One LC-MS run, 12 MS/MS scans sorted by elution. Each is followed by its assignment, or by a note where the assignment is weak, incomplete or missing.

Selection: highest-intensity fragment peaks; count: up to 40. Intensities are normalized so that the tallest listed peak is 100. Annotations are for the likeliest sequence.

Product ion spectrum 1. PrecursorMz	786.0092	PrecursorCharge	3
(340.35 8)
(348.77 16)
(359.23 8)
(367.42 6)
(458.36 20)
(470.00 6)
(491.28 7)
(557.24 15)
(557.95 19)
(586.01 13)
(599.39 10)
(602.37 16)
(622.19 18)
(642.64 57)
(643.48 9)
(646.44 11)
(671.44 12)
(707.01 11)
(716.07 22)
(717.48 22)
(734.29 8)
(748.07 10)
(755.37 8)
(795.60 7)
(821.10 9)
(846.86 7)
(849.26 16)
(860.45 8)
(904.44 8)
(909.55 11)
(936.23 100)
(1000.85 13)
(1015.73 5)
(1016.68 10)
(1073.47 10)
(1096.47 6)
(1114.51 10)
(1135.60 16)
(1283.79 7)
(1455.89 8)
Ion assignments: 340.35 -> b4-NH3, 359.23 -> y7(2+), 458.36 -> y4, 586.01 -> y12(2+), 599.39 -> b6, 602.37 -> y6, 622.19 -> b13(2+), 642.64 -> y13(2+), 717.48 -> y7, 936.23 -> y19(2+), 1000.85 -> y20(2+), 1016.68 -> y10, 1073.47 -> b11, 1096.47 -> y11-NH3, 1283.79 -> y13
Candidate peptides: {"GNKGEP(ox)GQTGMP(ox)GPP(ox)GEDGSPGER": 0.30, "GNKGEPGQTGM(ox)P(ox)GPP(ox)GEDGSPGER": 0.05, "something else": 0.65}

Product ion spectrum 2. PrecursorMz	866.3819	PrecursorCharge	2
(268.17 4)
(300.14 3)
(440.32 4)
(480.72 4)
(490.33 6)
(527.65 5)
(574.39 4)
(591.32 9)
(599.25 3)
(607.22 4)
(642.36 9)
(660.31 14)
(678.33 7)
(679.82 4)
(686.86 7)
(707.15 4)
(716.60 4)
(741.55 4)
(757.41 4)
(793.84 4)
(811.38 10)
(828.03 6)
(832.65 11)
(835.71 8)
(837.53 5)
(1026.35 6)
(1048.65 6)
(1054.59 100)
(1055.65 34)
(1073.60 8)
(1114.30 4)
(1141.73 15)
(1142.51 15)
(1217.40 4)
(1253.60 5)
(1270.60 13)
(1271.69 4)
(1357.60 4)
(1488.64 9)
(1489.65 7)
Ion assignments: 300.14 -> b3-H2O, 591.32 -> b6, 660.31 -> b7-H2O, 678.33 -> b7, 757.41 -> b8-H2O, 1054.59 -> y9, 1055.65 -> y9 iso1, 1141.73 -> y10, 1217.40 -> b12, 1253.60 -> y11-NH3, 1270.60 -> y11, 1271.69 -> y11 iso1, 1357.60 -> y12, 1488.64 -> b14, 1489.65 -> b14 iso1
Candidate peptides: {"TTDGSESPPDTEK(fo)DPK": 0.35, "something else": 0.65}

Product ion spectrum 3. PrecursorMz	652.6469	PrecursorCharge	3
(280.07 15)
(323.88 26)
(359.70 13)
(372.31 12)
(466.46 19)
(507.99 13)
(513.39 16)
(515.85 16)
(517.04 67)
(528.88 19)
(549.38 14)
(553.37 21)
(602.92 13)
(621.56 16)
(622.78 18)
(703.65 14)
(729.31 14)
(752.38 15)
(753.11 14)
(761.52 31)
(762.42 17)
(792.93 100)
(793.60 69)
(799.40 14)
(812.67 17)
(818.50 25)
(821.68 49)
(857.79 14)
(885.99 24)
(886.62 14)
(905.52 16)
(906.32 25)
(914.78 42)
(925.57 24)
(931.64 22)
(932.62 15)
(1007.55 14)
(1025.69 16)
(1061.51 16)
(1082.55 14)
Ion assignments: 323.88 -> y6(2+), 372.31 -> b3, 466.46 -> y9(2+), 513.39 -> b10(2+), 517.04 -> y10(2+), 602.92 -> y12(2+), 752.38 -> b7, 761.52 -> y7, 762.42 -> y7 iso1, 792.93 -> y16(2+), 812.67 -> b16(2+), 885.99 -> y17(2+), 905.52 -> b18(2+) or y18-H2O(2+), 914.78 -> y18(2+), 931.64 -> y9, 932.62 -> y9 iso1, 1007.55 -> b10-H2O, 1025.69 -> b10, 1082.55 -> b11
Candidate peptides: {"KGE(cam)PGPEGDTGLDGQKGEK": 0.35, "(cam)-KGEPGPEGDTGLDGQKGEK": 0.15, "K(cam)GEPGPEGDTGLDGQKGEK": 0.10, "KGEPGPE(cam)GDTGLDGQKGEK": 0.05, "something else": 0.35}

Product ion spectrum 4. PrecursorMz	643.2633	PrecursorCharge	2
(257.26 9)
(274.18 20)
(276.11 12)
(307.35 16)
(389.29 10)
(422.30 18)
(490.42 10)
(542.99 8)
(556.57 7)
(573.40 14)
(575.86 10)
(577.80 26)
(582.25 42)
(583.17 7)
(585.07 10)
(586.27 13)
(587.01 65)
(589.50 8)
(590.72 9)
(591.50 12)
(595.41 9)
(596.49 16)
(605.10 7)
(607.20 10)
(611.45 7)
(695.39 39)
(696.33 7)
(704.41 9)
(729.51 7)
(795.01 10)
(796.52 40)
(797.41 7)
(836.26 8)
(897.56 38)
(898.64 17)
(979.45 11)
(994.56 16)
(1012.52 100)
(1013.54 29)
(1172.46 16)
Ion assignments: 274.18 -> b2, 307.35 -> y2, 389.29 -> b3, 422.30 -> y3, 490.42 -> b4, 573.40 -> b5-H2O, 582.25 -> y4, 583.17 -> y4 iso1, 587.01 -> y9(2+), 591.50 -> b5, 695.39 -> y5, 696.33 -> y5 iso1, 704.41 -> b6, 796.52 -> y6, 797.41 -> y6 iso1, 897.56 -> y7, 898.64 -> y7 iso1, 979.45 -> b8, 994.56 -> y8-H2O, 1012.52 -> y8, 1013.54 -> y8 iso1, 1172.46 -> y9
Candidate peptides: {"IC(cam)N(deam)TTLC(cam)DC(cam)K": 0.99}

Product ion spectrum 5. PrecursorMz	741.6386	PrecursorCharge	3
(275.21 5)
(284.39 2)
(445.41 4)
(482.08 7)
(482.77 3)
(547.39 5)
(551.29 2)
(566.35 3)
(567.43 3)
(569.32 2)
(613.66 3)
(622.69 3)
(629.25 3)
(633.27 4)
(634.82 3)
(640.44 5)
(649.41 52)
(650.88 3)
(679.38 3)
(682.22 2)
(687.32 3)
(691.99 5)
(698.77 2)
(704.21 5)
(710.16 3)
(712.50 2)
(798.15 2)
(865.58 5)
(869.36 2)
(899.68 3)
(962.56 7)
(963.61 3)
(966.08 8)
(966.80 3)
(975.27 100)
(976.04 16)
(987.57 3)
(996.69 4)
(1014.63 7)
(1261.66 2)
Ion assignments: 275.21 -> b2, 482.08 -> y8(2+), 551.29 -> b10(2+), 566.35 -> y4, 865.58 -> y7, 962.56 -> y8, 963.61 -> y8 iso1, 975.27 -> y17(2+), 987.57 -> b9, 1261.66 -> b11
Candidate peptides: {"NC(cam)PN(deam)GKDEANC(cam)PPSDYEVR": 0.55, "NC(cam)PNGKDEAN(deam)C(cam)PPSDYEVR": 0.15, "something else": 0.30}

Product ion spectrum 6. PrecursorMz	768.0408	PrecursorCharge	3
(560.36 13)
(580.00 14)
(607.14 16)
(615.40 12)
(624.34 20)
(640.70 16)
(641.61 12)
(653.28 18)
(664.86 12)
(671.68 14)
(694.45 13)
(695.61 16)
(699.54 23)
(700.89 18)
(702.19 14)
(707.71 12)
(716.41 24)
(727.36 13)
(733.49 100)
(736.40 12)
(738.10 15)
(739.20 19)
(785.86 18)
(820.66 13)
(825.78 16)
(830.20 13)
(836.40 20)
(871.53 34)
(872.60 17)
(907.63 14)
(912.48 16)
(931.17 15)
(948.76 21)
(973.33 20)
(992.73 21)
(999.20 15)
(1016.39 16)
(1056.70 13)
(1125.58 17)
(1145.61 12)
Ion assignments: 699.54 -> y5, 716.41 -> b16(2+) or b8-NH3, 733.49 -> b8, 785.86 -> y15(2+), 836.40 -> y16(2+), 871.53 -> y7, 872.60 -> y7 iso1, 1016.39 -> b21(2+), 1056.70 -> y10, 1145.61 -> b12
Candidate peptides: {"SANSNASTPTTITGGAN(deam)GWLQPR": 0.65, "something else": 0.35}

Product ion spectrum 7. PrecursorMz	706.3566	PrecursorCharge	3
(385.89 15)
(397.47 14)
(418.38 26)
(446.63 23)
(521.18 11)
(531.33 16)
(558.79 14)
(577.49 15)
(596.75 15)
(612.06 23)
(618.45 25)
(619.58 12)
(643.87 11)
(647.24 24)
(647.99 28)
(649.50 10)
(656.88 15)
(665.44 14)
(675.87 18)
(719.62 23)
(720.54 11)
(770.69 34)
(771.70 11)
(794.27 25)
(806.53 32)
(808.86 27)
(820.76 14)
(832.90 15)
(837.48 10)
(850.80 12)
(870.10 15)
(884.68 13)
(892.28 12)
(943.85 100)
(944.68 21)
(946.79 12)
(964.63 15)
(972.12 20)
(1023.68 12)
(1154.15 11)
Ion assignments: 418.38 -> y3, 521.18 -> b12(2+), 531.33 -> y4, 577.49 -> b13(2+), 612.06 -> b14-H2O(2+), 618.45 -> y5, 619.58 -> y5 iso1, 719.62 -> y6, 720.54 -> y6 iso1, 794.27 -> b18(2+), 806.53 -> y7, 850.80 -> b19(2+), 943.85 -> b20(2+), 964.63 -> y9, 972.12 -> b21(2+)
Candidate peptides: {"GAGQGAGQAQTLISASTSLE(cam)GR": 0.40, "something else": 0.60}

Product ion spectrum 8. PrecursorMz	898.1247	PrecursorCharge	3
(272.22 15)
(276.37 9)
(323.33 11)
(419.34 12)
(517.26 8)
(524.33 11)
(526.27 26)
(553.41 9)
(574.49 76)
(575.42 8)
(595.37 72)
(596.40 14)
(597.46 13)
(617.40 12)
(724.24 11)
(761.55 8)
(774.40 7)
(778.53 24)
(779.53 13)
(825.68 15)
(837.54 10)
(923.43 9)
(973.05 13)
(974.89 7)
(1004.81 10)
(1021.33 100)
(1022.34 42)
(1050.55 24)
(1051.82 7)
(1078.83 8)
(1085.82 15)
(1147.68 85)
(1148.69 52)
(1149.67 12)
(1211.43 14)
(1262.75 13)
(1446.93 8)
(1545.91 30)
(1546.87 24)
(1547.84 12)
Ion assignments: 272.22 -> y2, 323.33 -> b2, 419.34 -> b3-H2O, 524.33 -> b4, 526.27 -> y14(3+) or y9(2+), 574.49 -> y10(2+), 595.37 -> y5, 596.40 -> y5 iso1, 825.68 -> y7, 923.43 -> y17(2+), 1021.33 -> y19(2+), 1050.55 -> y9, 1147.68 -> y10, 1148.69 -> y10 iso1, 1211.43 -> b22(2+), 1262.75 -> y11, 1545.91 -> b14, 1546.87 -> b14 iso1
Candidate peptides: {"(fo)-FFNSKPVTAPAELDPPKTEPPEPR": 0.30, "FFNS(fo)KPVTAPAELDPPKTEPPEPR": 0.05, "something else": 0.65}

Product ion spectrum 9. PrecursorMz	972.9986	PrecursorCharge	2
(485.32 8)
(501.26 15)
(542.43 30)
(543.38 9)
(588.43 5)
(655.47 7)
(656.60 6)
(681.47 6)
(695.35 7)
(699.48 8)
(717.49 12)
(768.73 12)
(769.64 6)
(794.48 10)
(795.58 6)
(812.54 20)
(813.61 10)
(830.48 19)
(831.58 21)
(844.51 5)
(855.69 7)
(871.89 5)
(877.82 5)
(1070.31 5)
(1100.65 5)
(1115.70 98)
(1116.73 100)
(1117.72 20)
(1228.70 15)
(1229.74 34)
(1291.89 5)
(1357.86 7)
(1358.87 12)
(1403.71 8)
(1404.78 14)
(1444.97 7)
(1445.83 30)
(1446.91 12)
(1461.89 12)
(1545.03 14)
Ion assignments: 485.32 -> y5, 501.26 -> b6, 542.43 -> y6, 543.38 -> y6 iso1, 588.43 -> b7, 655.47 -> y7, 699.48 -> b8-H2O, 717.49 -> b8, 768.73 -> y8, 769.64 -> y8 iso1, 812.54 -> b9-H2O, 813.61 -> b9-H2O iso1, 830.48 -> b9, 855.69 -> y9, 1115.70 -> y11, 1228.70 -> y12, 1357.86 -> y13, 1403.71 -> b14, 1444.97 -> y14
Candidate peptides: {"GDTGAVSELPYSLIGPP(ox)GAK": 0.35, "something else": 0.65}

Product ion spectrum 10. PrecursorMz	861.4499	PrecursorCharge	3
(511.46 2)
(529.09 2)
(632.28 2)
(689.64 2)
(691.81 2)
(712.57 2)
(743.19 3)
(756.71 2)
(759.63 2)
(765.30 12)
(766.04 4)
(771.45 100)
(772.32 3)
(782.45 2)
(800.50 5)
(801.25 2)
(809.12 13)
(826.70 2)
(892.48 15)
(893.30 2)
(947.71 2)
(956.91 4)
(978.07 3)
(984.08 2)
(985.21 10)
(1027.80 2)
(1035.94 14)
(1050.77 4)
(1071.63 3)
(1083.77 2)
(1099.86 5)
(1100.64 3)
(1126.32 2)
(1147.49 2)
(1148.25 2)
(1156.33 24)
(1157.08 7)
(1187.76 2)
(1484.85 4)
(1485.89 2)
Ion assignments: 712.57 -> y6, 743.19 -> y13(2+), 765.30 -> y22-H2O(3+), 771.45 -> y22(3+), 800.50 -> b9, 809.12 -> y23(3+), 892.48 -> b18(2+) or y16(2+), 956.91 -> y17(2+), 985.21 -> y18(2+), 1035.94 -> y19(2+), 1099.86 -> y21(2+), 1156.33 -> y22(2+), 1187.76 -> y10, 1484.85 -> y13, 1485.89 -> y13 iso1
Candidate peptides: {"TGLP(ox)GATGEP(ox)GKP(ox)ALC(cam)DLSLIEPLK": 0.35, "something else": 0.65}

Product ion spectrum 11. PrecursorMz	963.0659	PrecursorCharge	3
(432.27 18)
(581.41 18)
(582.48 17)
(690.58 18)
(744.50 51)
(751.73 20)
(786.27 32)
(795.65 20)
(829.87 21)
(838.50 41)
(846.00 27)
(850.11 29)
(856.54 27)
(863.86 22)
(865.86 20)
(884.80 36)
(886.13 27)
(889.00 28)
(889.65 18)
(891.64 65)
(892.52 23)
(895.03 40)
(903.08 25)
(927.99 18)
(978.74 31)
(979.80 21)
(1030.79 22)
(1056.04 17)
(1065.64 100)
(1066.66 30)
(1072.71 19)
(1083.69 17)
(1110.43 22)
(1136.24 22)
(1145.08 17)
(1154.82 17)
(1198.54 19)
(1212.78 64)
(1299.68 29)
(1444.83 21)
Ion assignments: 581.41 -> y5, 744.50 -> y6, 751.73 -> b14(2+), 838.50 -> b16(2+), 891.64 -> y7, 892.52 -> y7 iso1, 903.08 -> y16(2+) or b17-H2O(2+), 978.74 -> y8, 979.80 -> y8 iso1, 1065.64 -> y9, 1066.66 -> y9 iso1, 1072.71 -> b20(2+), 1083.69 -> b10, 1145.08 -> b21-H2O(2+), 1198.54 -> b11, 1212.78 -> y10, 1299.68 -> y11, 1444.83 -> b13
Candidate peptides: {"KYTDSN(deam)GNSDDMDGSSFSSFYSSFIK": 0.65, "KYTDSNGN(deam)SDDMDGSSFSSFYSSFIK": 0.10, "something else": 0.25}

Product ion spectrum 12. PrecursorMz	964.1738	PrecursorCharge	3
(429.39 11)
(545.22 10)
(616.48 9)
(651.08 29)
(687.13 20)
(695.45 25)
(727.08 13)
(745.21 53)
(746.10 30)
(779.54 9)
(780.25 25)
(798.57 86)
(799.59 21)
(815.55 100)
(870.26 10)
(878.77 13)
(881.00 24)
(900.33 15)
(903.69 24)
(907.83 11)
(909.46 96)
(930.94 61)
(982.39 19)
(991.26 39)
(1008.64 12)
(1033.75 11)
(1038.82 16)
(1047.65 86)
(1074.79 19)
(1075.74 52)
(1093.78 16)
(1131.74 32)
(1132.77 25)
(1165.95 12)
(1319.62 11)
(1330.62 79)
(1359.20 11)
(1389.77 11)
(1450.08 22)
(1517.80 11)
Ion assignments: 695.45 -> b14(2+), 745.21 -> b15(2+), 779.54 -> b16-H2O(2+), 798.57 -> y7, 799.59 -> y7 iso1, 909.46 -> b19(2+), 1074.79 -> y9, 1131.74 -> y10, 1330.62 -> b26(2+), 1389.77 -> b14
Candidate peptides: {"HTATGIISHVDS(fo)AAVSALGYLPQDLIGR": 0.15, "(fo)-HTATGIISHVDSAAVSALGYLPQDLIGR": 0.10, "HTATGIIS(fo)HVDSAAVSALGYLPQDLIGR": 0.05, "something else": 0.70}

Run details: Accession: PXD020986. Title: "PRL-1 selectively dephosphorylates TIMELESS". Species sampled: Drosophila melanogaster. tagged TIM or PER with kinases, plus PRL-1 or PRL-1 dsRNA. S2 cells transfected with kinases, tagged TIM/PER and PRL-1 or PRL-1 dsRNA; copper induction, MG132 and cycloheximide; immunoprecipitation, SDS-PAGE band excision, in-gel digestion; LTQ Orbitrap Elite phosphosite identification (Proteome Discoverer msf results). Experimental condition: strain: S2; material: cells, immunoprecipitated gel band. Proteolytic enzyme: trypsin. Fragmentation: CID; instrument: LTQ Orbitrap Elite. Low-resolution MS/MS; allow 0.5 m/z on fragment masses.